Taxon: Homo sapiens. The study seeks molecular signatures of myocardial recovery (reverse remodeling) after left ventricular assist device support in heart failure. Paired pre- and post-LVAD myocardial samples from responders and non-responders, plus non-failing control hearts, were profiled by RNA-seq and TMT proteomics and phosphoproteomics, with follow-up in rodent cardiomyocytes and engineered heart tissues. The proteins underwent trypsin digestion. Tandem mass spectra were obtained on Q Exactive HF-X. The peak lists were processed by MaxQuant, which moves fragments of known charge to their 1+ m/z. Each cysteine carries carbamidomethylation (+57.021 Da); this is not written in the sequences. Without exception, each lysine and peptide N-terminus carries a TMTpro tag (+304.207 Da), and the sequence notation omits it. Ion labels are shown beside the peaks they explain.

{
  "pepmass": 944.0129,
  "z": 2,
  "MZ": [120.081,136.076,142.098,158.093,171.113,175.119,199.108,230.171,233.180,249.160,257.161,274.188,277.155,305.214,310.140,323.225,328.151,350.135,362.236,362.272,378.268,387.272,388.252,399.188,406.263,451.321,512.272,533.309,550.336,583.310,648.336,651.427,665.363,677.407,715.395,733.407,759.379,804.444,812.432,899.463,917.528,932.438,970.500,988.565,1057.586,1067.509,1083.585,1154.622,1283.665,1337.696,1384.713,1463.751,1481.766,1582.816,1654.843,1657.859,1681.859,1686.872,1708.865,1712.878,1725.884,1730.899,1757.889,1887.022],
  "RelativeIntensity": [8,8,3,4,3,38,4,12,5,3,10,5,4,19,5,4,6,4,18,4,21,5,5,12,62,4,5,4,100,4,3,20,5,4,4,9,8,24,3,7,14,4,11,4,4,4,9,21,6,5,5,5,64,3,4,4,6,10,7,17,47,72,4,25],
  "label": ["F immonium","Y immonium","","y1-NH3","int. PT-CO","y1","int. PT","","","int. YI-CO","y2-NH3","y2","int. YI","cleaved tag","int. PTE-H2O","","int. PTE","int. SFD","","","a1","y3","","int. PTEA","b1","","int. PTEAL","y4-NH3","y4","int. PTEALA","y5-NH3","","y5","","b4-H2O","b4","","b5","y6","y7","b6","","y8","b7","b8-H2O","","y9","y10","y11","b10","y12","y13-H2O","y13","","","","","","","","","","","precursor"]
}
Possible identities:
  TPTEALASFDYIVR (very high, 99%)
Modifications: only the fixed ones; Precursor error: +0.1 ppm; Backbone bonds with an ion: 13 of 13; Neutral mass: 1886.011 Da; Order not fixed by the main ion series: none